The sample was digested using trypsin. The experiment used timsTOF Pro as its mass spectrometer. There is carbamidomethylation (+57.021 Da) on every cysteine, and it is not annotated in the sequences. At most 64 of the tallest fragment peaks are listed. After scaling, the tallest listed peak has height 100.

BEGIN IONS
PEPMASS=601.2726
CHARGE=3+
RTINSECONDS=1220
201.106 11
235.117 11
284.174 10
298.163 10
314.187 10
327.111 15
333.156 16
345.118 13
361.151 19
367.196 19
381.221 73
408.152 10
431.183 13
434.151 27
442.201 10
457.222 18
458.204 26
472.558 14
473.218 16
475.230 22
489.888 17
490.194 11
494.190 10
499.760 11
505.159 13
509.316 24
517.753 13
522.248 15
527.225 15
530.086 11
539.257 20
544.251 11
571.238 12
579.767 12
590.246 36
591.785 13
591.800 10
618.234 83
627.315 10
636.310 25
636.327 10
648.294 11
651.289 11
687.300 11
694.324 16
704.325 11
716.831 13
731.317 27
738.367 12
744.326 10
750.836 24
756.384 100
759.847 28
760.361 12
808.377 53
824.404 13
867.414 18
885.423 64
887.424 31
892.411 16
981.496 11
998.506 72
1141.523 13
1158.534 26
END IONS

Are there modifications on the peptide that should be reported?
The answer is no.

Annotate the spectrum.
235.12 is int. PH | 284.17 is y2 | 361.15 is int. SCL | 381.22 is y3 | 434.15 is int. CLC | 458.20 is int. PSCL | 473.22 is int. SCKP | 490.19 is int. CIES | 499.76 is y8^2 | 509.32 is y4 | 579.77 is y9^2 | 618.23 is int. PSCLC | 627.32 is y10-18^2 | 636.31 is y10^2 | 731.32 is int. PSCLCI | 738.37 is y6-18 | 750.84 is y12-18^2 | 756.38 is y6 | 759.85 is y12^2 | 808.38 is y13^2 | 867.41 is y7-18 | 885.42 is y7 | 981.50 is y8-17 | 998.51 is y8 | 1141.52 is y9-17 | 1158.53 is y9

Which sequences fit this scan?
GEPSCLCIESCKPHK (near certain)

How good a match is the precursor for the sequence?
The theoretical m/z is 601.2725, which gives an error of +0.1 ppm.

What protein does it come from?
Follistatin-related protein 1 (LOC110520461, A0A8C7Q2Y7, Oncorhynchus mykiss), residues 54 to 68 (shared; other genes: 11).

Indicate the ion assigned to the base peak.
The peak at m/z 756.384 belongs to y6, i.e. the last 6 residues (SCKPHK), charge 1+.

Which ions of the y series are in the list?
y2, y3, y4, y6, y7, y8, y9, y10, y12 and y13.